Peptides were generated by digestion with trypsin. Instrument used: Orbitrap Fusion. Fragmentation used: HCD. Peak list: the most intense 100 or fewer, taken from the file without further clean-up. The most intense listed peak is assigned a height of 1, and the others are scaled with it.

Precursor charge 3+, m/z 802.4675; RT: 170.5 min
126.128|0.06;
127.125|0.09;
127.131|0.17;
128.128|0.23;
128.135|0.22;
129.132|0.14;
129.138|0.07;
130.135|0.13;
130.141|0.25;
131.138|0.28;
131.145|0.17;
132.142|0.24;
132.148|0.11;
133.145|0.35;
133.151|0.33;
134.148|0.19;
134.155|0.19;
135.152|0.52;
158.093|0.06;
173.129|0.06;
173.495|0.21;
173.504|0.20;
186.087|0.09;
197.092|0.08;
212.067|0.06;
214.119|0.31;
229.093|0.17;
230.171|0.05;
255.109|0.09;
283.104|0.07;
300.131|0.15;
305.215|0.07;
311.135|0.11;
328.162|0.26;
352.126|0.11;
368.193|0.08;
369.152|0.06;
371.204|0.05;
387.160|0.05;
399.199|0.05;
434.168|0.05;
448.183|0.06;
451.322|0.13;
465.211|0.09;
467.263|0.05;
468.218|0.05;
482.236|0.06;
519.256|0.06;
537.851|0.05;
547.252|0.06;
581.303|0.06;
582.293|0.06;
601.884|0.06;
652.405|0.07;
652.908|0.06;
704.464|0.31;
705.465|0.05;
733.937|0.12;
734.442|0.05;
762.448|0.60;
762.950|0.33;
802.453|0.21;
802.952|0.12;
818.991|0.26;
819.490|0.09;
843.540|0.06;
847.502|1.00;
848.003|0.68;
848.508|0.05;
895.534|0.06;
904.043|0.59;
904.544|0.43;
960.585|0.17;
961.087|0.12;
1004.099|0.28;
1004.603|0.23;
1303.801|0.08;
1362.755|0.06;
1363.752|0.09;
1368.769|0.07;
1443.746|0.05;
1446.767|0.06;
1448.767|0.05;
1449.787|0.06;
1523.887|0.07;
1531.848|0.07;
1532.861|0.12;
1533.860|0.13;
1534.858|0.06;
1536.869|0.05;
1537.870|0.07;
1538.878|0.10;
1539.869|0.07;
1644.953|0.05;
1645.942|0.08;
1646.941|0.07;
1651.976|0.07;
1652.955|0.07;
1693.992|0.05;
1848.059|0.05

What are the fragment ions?
mz,ion
451.322,y1
704.464,y4
537.851,y7++
601.884,y8++
1303.801,y9
652.405,y9++
733.937,y10++
1523.887,y11
762.448,y11++
818.991,y12++
1693.992,y13
847.502,y13++
904.043,y14++
960.585,y15++
1004.099,y16++
214.119,b2
328.162,b3
399.199,b4
843.540,y5-NH3
895.534,y14-NH3++
197.092,b2-NH3
311.135,b3-NH3
468.218,b5-H2O
581.303,b6-H2O
582.293,b6-NH3
371.204,a4
158.093,internal NA-CO
186.087,internal NA
229.093,internal NN
300.131,internal NNA
387.160,internal NNAS
305.215,cleaved tag
126.128,reporter
127.125,reporter
127.131,reporter
128.128,reporter
128.135,reporter
129.132,reporter
129.138,reporter
130.135,reporter
130.141,reporter
131.138,reporter
131.145,reporter
132.142,reporter
132.148,reporter
133.145,reporter
133.151,reporter
134.148,reporter
134.155,reporter
135.152,reporter
652.908,y9++ isotope
705.465,y4 isotope
734.442,y10++ isotope
762.950,y11++ isotope
819.490,y12++ isotope
848.003,y13++ isotope
848.508,y13++ 2nd isotope
904.544,y14++ isotope
961.087,y15++ isotope
1004.603,y16++ isotope

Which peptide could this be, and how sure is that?
VNNASLIGLGYTQTLRPGVK(tmtpro) (high, 99%)

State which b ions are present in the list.
b2, b3 and b4.

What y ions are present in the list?
y1, y4, y7, y8, y9, y10, y11, y12, y13, y14, y15 and y16.